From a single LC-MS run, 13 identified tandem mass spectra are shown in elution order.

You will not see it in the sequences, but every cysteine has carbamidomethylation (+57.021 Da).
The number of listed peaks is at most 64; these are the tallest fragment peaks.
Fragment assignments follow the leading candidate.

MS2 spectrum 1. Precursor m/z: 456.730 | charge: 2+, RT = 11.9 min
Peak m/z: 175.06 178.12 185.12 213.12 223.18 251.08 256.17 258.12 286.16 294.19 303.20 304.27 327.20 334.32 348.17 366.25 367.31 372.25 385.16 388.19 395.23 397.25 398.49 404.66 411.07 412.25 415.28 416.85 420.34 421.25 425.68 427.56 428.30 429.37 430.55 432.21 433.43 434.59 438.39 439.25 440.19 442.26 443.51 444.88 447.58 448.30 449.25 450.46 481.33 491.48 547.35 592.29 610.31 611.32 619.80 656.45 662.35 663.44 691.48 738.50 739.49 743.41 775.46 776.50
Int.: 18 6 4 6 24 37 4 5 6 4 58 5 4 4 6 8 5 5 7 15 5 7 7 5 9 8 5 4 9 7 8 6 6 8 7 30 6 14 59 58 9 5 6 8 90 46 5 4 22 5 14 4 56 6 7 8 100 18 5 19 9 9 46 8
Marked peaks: 175.06 y1; 303.20 y2; 432.21 y3; 547.35 y4; 662.35 y5; 775.46 y6; 388.19 y6^2; 251.08 b2; 366.25 b3; 481.33 b4; 610.31 b5; 738.50 b6; 415.28 y3-17; 348.17 b3-18; 592.29 b5-18; 223.18 a2; 447.58 precursor-18^2; 611.32 b5 isotope; 663.44 y5 isotope; 739.49 b6 isotope; 776.50 y6 isotope
Peptide call: HLDDEKR - 0.99
Matched intensity: 59%
Source protein: Oligopeptidase F (NWMN_0870, A0A0H3KBV6)
Species: Staphylococcus aureus

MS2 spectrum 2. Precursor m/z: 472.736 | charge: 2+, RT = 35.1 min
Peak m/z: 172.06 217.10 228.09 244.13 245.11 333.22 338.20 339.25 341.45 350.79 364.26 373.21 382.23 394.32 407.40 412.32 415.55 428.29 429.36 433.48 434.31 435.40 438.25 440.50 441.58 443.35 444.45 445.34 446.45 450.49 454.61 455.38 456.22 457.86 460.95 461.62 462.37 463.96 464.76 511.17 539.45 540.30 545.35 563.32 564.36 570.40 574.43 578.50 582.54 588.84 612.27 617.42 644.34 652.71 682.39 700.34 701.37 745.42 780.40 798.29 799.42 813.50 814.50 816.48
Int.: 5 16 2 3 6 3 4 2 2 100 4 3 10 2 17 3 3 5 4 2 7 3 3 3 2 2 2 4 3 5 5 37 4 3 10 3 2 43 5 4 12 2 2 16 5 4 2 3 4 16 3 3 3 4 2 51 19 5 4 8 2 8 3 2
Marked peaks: 333.22 y2; 434.31 y3; 563.32 y4; 700.34 y5; 350.79 y5^2; 813.50 y6; 407.40 y6^2; 245.11 b2; 382.23 b3; 612.27 b5; 545.35 y4-18; 682.39 y5-18; 364.26 b3-18; 780.40 b6-18; 217.10 a2; 463.96 precursor-18^2; 435.40 y3 isotope; 564.36 y4 isotope; 701.37 y5 isotope; 814.50 y6 isotope
Peptide call: MLHETWK - 0.99
Matched intensity: 60%
Source protein: Uncharacterized protein (NWMN_1323, A0A0H3K8I5)
Species: Staphylococcus aureus

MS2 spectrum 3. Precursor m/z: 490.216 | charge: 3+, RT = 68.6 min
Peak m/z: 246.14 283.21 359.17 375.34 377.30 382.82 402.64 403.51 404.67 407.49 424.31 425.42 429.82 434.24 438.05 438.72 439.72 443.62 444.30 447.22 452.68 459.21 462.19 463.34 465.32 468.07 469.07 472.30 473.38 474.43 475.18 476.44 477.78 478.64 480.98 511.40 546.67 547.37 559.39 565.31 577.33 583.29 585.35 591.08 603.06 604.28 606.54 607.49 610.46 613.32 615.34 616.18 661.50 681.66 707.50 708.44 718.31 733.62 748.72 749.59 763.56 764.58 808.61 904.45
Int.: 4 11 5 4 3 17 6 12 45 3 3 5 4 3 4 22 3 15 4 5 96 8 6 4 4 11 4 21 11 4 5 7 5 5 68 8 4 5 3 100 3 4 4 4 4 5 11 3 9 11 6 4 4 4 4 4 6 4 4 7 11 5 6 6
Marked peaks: 468.07 y4; 565.31 y5; 283.21 y5^2; 404.67 y7^2; 718.31 b6; 904.45 b7; 452.68 b7^2; 547.37 y5-18; 443.62 b7-18^2; 469.07 y4 isotope
Peptide call: FHSECGWPSFSK - 0.90
Matched intensity: 43%
Source protein: Peptide methionine sulfoxide reductase MsrB (msrB, A6QGX4)
Species: Staphylococcus aureus

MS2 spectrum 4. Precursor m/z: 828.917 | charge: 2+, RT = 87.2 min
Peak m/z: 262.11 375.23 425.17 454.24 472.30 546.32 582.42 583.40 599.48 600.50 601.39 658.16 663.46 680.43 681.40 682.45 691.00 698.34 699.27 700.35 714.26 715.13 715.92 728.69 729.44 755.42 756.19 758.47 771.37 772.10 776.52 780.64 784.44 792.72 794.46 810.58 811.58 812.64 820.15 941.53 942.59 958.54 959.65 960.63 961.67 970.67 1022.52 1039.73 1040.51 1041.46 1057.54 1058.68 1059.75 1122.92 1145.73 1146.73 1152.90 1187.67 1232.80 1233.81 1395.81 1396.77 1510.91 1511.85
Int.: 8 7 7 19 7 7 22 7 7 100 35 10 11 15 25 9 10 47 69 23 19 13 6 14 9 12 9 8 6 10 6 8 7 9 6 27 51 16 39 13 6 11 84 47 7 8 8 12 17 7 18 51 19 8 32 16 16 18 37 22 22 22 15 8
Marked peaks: 375.23 y3; 600.50 y5; 959.65 y8; 1058.68 y9; 1145.73 y10; 1232.80 y11; 755.42 y13^2; 425.17 b3; 599.48 b5; 698.34 b6; 958.54 b8; 1057.54 b9; 1510.91 b13; 810.58 y7-18; 680.43 b6-18; 681.40 b6-17; 1040.51 b9-17; 262.11 b2 or y2; 582.42 y5-18 or b5-17; 811.58 y7-17 or b7-18; 941.53 b8-17 or y8-18; 1395.81 y12 or b12; 820.15 precursor-18^2; 601.39 y5 isotope; 682.45 b6-17 isotope; 960.63 y8 isotope; 1041.46 b9-17 isotope; 1059.75 y9 isotope; 1146.73 y10 isotope; 1233.81 y11 isotope; 1511.85 b13 isotope
Peptide call: FNYSSVMEVPKIDK - 0.99
Matched intensity: 67%
Source protein: Large ribosomal subunit protein uL5 (rplE, A6QJ80)
Species: Staphylococcus aureus

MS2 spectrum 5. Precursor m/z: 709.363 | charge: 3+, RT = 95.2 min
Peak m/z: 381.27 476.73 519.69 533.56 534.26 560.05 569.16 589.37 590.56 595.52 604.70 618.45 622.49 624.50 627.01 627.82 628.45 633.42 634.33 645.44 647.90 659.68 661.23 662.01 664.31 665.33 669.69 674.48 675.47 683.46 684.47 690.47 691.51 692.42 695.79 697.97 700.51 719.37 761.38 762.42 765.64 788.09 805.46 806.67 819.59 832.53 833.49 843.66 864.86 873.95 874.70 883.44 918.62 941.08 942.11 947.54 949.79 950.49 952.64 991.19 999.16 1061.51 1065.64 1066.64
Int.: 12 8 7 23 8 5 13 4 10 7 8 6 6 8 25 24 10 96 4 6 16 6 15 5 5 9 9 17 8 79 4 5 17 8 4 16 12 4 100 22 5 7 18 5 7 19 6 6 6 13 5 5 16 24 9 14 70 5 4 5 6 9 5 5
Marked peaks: 761.38 y7; 381.27 y7^2; 832.53 y8; 947.54 y9; 1061.51 y10; 604.70 y11^2; 949.79 y18^2; 633.42 y18^3; 805.46 b8; 918.62 b9; 1065.64 b10; 533.56 b10^2; 590.56 b11^2; 647.90 b12^2; 683.46 b13^2; 883.44 b17^2; 589.37 b6-18; 674.48 b13-18^2; 762.42 y7 isotope; 833.49 y8 isotope
Peptide call: DIPGSHVVIFNDAPSDTTIK - 0.90
Matched intensity: 60%
Source protein: Rqc2 homolog RqcH (rqcH, A0A0H3K7Q0)
Species: Staphylococcus aureus

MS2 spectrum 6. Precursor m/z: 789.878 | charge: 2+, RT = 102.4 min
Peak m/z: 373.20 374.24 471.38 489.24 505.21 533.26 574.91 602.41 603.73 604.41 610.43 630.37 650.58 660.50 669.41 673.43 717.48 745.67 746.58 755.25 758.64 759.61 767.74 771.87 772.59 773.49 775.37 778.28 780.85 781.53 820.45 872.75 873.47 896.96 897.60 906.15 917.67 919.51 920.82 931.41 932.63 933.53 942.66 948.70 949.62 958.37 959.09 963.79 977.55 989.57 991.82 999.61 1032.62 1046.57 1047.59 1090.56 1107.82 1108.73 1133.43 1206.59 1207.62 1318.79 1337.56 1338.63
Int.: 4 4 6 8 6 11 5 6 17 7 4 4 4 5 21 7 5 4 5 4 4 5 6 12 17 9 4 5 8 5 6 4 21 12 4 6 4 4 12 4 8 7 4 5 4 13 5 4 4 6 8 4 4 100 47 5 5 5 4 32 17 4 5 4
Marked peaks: 489.24 y5; 602.41 y6; 673.43 y7; 820.45 y8; 1046.57 y10; 1206.59 y11; 603.73 y11^2; 1337.56 y12; 669.41 y12^2; 373.20 b4; 533.26 b5; 630.37 b6; 977.55 b9; 1090.56 b10; 931.41 y9-18; 505.21 a5; 780.85 precursor-18^2; 1047.59 y10 isotope; 1207.62 y11 isotope; 1338.63 y12 isotope
Peptide call: AGIMCPEFAIGMGPK - 0.99
Matched intensity: 54%
Source protein: Putative zinc metalloprotease SAV1262 (SAV1262, P63332)
Species: Staphylococcus aureus

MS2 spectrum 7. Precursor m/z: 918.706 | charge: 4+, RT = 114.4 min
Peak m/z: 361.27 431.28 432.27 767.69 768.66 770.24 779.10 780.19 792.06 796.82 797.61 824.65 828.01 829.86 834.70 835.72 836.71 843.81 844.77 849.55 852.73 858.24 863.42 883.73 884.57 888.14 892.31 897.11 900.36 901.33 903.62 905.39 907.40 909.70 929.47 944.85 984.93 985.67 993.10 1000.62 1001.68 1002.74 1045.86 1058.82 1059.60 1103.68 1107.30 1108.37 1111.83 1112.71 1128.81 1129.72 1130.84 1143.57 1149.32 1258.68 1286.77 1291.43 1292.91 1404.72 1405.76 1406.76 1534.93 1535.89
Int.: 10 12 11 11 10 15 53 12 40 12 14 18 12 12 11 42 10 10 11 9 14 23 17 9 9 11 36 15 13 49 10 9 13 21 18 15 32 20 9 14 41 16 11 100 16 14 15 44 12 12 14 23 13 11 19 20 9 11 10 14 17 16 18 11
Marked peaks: 767.69 y6; 1129.72 y9; 792.06 y13^2; 835.72 y14^2; 892.31 y15^2; 984.93 y17^2; 1058.82 y18^2; 1108.37 y19^2; 929.47 b8; 779.10 b14^2; 852.73 b15^2; 1001.68 b18^2; 1045.86 b19^2; 993.10 b18-18^2; 901.33 a8; 1130.84 y9 isotope
Peptide call: NIESGHYQPTTTQVFEGLSPENLYQAHQLLEK - 0.90
Matched intensity: 45%
Source protein: Zinc-type alcohol dehydrogenase-like protein (NWMN_2090, A0A0H3K9W7)
Species: Staphylococcus aureus

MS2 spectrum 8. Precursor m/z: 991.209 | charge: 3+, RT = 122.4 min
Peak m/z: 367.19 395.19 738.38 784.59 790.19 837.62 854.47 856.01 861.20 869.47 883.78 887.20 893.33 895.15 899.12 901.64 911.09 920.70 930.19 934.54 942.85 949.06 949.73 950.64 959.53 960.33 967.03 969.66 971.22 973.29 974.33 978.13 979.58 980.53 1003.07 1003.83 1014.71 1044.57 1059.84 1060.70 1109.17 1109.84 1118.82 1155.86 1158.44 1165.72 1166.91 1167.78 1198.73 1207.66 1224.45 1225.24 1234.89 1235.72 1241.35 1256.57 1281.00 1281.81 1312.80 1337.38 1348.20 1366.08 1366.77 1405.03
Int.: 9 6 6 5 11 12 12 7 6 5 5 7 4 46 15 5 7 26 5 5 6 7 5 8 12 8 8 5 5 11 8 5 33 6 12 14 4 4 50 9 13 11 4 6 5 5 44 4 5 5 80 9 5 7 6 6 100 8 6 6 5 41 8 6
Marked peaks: 1256.57 y11; 895.15 y17^2; 959.53 y18^2; 1003.07 y19^2; 1059.84 y20^2; 1109.17 y21^2; 1166.91 y22^2; 1224.45 y23^2; 1281.00 y24^2; 1337.38 y25^2; 1366.08 y26^2; 854.47 b8; 395.19 b4-17; 738.38 b7-17; 790.19 y15^2 or b16^2
Peptide call: QLGIIDDVISEPLGGAHKDIEQQALAIK - 0.90
Matched intensity: 54%
Source protein: Acetyl-coenzyme A carboxylase carboxyl transferase subunit alpha (accA, A6QHN4)
Species: Staphylococcus aureus

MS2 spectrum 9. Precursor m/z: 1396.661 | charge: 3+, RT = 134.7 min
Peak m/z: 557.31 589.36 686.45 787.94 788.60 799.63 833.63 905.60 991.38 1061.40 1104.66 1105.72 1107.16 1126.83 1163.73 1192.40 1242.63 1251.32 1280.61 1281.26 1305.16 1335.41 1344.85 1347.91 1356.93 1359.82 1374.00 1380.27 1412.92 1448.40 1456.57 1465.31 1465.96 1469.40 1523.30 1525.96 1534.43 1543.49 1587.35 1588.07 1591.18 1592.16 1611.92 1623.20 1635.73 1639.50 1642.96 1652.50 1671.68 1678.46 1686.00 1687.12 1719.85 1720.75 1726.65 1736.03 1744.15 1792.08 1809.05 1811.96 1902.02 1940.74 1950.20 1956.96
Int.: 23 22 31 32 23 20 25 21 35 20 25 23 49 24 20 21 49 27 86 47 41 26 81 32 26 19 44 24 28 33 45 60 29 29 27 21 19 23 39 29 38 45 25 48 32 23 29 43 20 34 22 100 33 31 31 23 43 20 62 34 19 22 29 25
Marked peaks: 589.36 y5; 833.63 y7; 1104.66 y10; 1347.91 y12; 1591.18 y14; 1719.85 y15; 1280.61 y23^2; 1687.12 y30^2; 1374.00 b12; 1678.46 b30^2; 1335.41 y24-18^2; 557.31 b5-17; 686.45 b6-17; 799.63 b7-17; 1242.63 b11-18; 1611.92 b14-18; 788.60 a7; 1592.16 y14 isotope; 1720.75 y15 isotope
Peptide call: QMQGEEIAEEDLQKAQEQAQAIEKDENISALMNAEQK - 0.90
Matched intensity: 33%
Source protein: UPF0342 protein NWMN_1737 (NWMN_1737, A6QI27)
Species: Staphylococcus aureus

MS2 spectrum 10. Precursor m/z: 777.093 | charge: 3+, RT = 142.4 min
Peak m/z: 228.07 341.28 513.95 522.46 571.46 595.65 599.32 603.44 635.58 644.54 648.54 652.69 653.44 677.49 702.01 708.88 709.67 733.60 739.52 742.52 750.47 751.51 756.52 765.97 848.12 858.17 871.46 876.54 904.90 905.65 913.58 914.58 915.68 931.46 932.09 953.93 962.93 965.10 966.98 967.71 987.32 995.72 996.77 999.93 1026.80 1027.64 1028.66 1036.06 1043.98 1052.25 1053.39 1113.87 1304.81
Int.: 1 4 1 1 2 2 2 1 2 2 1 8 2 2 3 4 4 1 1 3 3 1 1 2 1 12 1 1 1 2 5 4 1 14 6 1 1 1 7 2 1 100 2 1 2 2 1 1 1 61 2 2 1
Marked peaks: 635.58 y5; 750.47 y6; 913.58 y7; 931.46 y15^2; 341.28 b3; 652.69 b12^2; 708.88 b13^2; 751.51 y6 isotope; 914.58 y7 isotope
Peptide call: NLIGAFYRPTAVIYDLDFLK - 0.99
Matched intensity: 15%
Source protein: 3-dehydroquinate synthase (aroB, A6QH16)
Species: Staphylococcus aureus

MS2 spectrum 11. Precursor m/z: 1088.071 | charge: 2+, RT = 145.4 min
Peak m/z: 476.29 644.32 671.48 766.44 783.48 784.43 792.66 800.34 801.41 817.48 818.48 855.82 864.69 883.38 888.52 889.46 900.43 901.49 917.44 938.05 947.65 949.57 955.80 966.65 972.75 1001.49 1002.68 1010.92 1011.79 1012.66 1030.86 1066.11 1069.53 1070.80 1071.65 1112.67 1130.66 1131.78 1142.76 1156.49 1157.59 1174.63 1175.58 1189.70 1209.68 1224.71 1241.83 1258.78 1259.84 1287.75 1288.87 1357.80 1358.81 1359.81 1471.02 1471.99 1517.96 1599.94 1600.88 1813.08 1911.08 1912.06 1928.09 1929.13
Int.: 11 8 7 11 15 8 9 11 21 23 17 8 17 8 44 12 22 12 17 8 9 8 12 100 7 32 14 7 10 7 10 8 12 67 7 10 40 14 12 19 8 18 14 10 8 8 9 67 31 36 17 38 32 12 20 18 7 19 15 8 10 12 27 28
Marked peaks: 476.29 y4; 817.48 y7; 888.52 y8; 1001.49 y9; 1130.66 y10; 1258.78 y11; 1357.80 y12; 1471.02 y13; 1599.94 y14; 864.69 y15^2; 938.05 y16^2; 966.65 y17^2; 917.44 b8; 1174.63 b10; 1287.75 b11; 1600.88 b14; 1813.08 b16; 1928.09 b17; 1112.67 y10-18; 801.41 b7-17; 900.43 b8-17; 1911.08 b17-17; 901.49 b8-17 isotope; 1002.68 y9 isotope; 1131.78 y10 isotope; 1175.58 b10 isotope; 1259.84 y11 isotope; 1288.87 b11 isotope; 1471.99 y13 isotope; 1912.06 b17-17 isotope; 1929.13 b17 isotope
Peptide call: NEGFQELVKEIANQVLDTK - 0.99
Matched intensity: 65%
Source protein: Elongation factor Ts (tsf, P64054)
Species: Staphylococcus aureus

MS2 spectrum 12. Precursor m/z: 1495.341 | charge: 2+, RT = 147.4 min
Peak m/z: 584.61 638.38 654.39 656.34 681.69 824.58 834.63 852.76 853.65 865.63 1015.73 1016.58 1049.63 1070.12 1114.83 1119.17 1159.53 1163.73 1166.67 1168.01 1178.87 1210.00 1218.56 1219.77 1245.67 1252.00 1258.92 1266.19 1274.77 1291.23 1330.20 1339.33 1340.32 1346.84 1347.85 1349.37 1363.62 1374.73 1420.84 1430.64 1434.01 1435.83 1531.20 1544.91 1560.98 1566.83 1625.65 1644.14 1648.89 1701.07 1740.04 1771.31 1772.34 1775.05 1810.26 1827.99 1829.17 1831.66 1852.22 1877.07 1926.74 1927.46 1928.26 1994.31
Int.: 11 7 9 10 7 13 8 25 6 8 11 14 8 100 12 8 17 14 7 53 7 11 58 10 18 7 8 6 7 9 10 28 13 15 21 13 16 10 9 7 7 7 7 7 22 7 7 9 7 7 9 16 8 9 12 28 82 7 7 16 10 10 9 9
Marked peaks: 1015.73 y9; 1114.83 y10; 1245.67 y11; 1346.84 y12; 1560.98 y14; 1771.31 y16; 1827.99 y17; 1119.17 y22^2; 1168.01 y23^2; 1218.56 y24^2; 1274.77 y25^2; 1374.73 y28^2; 656.34 b7; 852.76 b9; 1531.20 b17; 1644.14 b18; 1810.26 y17-18; 638.38 b7-18; 834.63 b9-18; 824.58 a9; 853.65 b9 isotope; 1772.34 y16 isotope
Peptide call: EIAGAITPVPGGVGPLTITMVLNNTLLAEK - 0.99
Matched intensity: 39%
Source protein: Bifunctional protein FolD (folD, A6QFS2)
Species: Staphylococcus aureus

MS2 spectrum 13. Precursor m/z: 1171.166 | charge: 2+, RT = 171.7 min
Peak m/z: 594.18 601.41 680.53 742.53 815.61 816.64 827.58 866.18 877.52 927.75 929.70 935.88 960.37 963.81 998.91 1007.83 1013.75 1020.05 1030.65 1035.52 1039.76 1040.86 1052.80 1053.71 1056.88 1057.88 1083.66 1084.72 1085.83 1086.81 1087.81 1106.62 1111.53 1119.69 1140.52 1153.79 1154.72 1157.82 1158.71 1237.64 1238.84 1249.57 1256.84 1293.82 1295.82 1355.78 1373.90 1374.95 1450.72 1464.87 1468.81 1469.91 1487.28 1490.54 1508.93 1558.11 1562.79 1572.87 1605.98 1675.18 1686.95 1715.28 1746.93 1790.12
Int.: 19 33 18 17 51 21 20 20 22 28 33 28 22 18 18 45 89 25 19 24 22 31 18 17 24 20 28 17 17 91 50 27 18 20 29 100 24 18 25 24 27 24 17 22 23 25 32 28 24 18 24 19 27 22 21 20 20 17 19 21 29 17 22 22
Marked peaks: 601.41 y6; 815.61 y8; 1086.81 y11; 1157.82 y12; 1373.90 y14; 742.53 b7; 1083.66 b10; 1508.93 b15-18; 827.58 a8; 816.64 y8 isotope; 1084.72 b10 isotope; 1087.81 y11 isotope; 1374.95 y14 isotope
Peptide call: TAIIIDDIIDTAGTITLAAQALK - 0.90
Matched intensity: 25%
Source protein: Ribose-phosphate pyrophosphokinase (prs, P65236)
Species: Staphylococcus aureus

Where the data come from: The sample under study is from Staphylococcus aureus subsp. aureus str. Newman. Peptides were produced with trypsin as the protease. Dissociation method: CID. Fragments were measured at unit resolution, so match them within 0.5 m/z.